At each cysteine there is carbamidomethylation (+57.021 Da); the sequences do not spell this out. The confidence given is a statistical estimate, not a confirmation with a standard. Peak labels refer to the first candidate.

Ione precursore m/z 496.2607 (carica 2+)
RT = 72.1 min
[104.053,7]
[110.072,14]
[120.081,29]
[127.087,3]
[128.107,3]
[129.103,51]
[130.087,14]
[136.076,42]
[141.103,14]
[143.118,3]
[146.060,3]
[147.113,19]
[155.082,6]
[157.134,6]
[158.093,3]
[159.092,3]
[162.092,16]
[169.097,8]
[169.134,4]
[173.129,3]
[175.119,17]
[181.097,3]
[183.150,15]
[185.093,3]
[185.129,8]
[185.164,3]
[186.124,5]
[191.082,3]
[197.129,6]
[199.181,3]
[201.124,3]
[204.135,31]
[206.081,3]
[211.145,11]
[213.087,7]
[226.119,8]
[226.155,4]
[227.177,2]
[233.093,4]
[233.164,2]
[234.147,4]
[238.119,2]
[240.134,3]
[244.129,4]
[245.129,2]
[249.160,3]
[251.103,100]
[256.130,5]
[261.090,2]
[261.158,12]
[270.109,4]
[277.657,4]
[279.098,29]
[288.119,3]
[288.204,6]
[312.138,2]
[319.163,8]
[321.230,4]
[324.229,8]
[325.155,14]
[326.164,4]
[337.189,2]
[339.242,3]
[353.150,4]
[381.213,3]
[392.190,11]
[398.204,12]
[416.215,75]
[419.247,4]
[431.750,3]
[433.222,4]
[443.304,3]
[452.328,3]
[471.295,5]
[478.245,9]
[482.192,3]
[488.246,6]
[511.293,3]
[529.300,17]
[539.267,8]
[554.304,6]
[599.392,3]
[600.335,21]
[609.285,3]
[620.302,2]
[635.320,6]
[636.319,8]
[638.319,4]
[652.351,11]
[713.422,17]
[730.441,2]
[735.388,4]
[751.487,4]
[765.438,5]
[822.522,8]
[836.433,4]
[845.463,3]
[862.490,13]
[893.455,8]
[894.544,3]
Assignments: 147.113 is y1 +K | 204.135 is y2 +G | 319.163 is y3 +D | 416.215 is y4 +P | 529.300 is y5 +L | 600.335 is y6 +A | 713.422 is y7 +L | 279.098 is b2 +DY | 129.103 is y1-H2O | 130.087 is y1-NH3 | 186.124 is y2-H2O | 398.204 is y4-H2O | 511.293 is y5-H2O | 261.090 is b2-H2O | 251.103 is a2 | 157.134 is internal LA-CO | 183.150 is internal LP-CO | 185.093 is internal PD-CO | 185.129 is internal LA | 211.145 is internal LP | 213.087 is internal PD | 270.109 is internal PDG | 136.076 is Imm-Y
Likeliest peptide: DYLALPDGK 99%
Chemical formula: C45H70N10O15
Calculated monoisotopic mass: 990.5022 Da
Precursor error: +4.7 ppm
Bond coverage: 7 of 8
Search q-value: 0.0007
From protein: asparaginase (A0A8R1WP55)

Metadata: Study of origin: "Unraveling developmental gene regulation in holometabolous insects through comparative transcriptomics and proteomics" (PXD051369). Organism(s): Bombyx mori. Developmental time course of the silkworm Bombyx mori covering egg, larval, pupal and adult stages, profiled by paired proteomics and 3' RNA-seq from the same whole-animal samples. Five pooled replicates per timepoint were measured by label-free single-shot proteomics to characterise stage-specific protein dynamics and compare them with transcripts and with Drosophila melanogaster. Sample details: material: whole animal; time: pupa, day 3 post-pupation; stage: pupa. Cleavage enzyme: trypsin. Fragmentation: HCD; instrument: Orbitrap Exploris 480.